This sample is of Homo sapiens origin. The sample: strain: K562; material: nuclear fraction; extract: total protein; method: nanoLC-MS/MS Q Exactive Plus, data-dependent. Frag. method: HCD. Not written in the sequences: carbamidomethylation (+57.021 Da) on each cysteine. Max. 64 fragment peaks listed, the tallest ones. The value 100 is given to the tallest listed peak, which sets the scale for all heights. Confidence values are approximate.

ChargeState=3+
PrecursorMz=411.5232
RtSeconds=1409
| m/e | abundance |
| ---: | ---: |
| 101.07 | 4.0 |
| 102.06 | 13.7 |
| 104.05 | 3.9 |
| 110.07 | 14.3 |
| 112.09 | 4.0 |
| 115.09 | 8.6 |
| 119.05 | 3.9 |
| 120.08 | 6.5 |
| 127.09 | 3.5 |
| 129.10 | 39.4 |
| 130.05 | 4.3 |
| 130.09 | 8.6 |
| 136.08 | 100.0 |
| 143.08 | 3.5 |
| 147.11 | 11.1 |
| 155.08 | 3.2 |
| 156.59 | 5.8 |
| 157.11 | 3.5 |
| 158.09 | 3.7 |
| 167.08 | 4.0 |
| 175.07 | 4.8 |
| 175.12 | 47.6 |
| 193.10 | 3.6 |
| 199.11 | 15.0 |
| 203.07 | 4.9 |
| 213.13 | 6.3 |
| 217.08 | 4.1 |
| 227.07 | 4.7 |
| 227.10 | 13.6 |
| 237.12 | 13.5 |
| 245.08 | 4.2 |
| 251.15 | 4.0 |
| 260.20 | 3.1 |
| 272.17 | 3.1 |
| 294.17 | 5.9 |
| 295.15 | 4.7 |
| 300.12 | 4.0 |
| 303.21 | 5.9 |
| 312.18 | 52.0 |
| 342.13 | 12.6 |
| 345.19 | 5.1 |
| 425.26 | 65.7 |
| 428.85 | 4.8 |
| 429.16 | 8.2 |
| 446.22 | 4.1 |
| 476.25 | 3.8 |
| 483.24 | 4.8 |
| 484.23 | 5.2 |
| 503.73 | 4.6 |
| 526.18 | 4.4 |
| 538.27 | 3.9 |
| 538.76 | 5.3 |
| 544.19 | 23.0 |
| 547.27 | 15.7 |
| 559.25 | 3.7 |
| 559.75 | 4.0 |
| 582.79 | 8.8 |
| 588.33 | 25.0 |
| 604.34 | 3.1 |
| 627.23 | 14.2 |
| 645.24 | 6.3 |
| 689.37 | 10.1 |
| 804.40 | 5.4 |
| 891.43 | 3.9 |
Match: PEDSDTYLHR, probability 99%
Mods: none
Molecular formula: C52H77N15O20
Calculated monoisotopic mass: 1231.5469 Da
Matched intensity: 73%
Observed mass: 1231.548 Da
Annotation:
- immonium E, 102.06
- immonium H, 110.07
- immonium R-NH3, 112.09
- immonium Y, 136.08
- y2++, 156.59
- y1-H2O, 157.11
- y1-NH3, 158.09
- int(DS-CO), 175.07
- y1, 175.12
- a2, 199.11
- int(DS), 203.07
- y3++, 213.13
- int(DT), 217.08
- int(ED-H2O), 227.07
- b2, 227.10
- int(ED), 245.08
- int(LH), 251.15
- y2-H2O, 294.17
- y2-NH3, 295.15
- y2, 312.18
- b3, 342.13
- y5++, 345.19
- y3, 425.26
- b4, 429.16
- y7++, 446.22
- y8++, 503.73
- b5-H2O, 526.18
- b5, 544.19
- y9-H2O++, 559.25
- y9-H2O++ isotope, 559.75
- y4, 588.33
- b6-H2O, 627.23
- b6, 645.24
- y5, 689.37
- y6, 804.40
- y7, 891.43